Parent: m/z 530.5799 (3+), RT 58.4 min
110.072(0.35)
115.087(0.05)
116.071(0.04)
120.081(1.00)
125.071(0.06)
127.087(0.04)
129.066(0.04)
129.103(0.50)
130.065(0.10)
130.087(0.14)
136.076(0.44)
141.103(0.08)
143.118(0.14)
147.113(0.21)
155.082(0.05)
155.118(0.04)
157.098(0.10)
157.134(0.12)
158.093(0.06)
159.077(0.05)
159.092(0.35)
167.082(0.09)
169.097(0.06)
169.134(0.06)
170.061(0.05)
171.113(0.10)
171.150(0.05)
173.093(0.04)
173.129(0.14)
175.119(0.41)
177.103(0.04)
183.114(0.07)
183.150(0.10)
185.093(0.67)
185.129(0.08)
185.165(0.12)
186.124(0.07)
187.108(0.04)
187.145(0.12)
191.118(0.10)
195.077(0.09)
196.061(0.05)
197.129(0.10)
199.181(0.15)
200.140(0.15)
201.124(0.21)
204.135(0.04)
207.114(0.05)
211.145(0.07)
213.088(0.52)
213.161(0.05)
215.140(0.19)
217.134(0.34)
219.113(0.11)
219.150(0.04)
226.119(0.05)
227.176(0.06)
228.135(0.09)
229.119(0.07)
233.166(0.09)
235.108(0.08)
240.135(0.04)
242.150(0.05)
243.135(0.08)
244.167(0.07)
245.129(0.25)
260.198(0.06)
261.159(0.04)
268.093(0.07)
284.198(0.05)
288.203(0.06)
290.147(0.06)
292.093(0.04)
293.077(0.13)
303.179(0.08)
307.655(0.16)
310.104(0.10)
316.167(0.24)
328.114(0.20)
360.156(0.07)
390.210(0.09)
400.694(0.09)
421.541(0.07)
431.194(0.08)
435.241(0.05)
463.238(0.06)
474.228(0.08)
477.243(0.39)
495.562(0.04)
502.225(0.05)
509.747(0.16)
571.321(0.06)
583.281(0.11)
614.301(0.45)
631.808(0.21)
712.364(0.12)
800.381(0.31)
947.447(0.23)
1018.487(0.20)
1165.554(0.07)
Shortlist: {"DPDPFAFWHSSQR": 0.99}
Mods: none | Theoretical neutral mass: 1588.7059 Da | Precursor mass error: +7.5 ppm | Matched intensity: 56% | Cleavages seen: 11 of 12 | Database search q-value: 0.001 | Neutral mass: 1588.718 Da | Residues the ladder does not order: D1-P2
Assignments: 110.072 = imm. H; 120.081 = imm. F; 158.093 = y1-17; 159.092 = imm. W; 175.119 = y1; 185.093 = a2; 191.118 = int(FA-28); 195.077 = b2-18; 213.088 = b2; 217.134 = int(PF-28); 219.113 = int(FA); 245.129 = int(PF); 303.179 = y2; 307.655 = y5^2+; 310.104 = b3-18; 316.167 = int(PFA); 328.114 = b3; 360.156 = int(DPF); 390.210 = y3; 400.694 = y6^2+; 421.541 = y10^3+; 431.194 = int(DPFA); 463.238 = int(PFAF); 474.228 = y7^2+; 477.243 = y4; 509.747 = y8^2+; 583.281 = y9^2+; 614.301 = y5; 631.808 = y10^2+; 800.381 = y6; 947.447 = y7; 1018.487 = y8; 1165.554 = y9

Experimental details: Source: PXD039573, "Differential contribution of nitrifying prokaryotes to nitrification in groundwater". Experimental condition: material: groundwater filter biomass (0.2 µm); setting: karstic carbonate rock aquifer groundwater; extract: phenol-chloroform protein extract, in-gel tryptic digest. The peptides result from digestion with trypsin. Tandem mass spectra were obtained on Q Exactive HF by means of HCD fragmentation.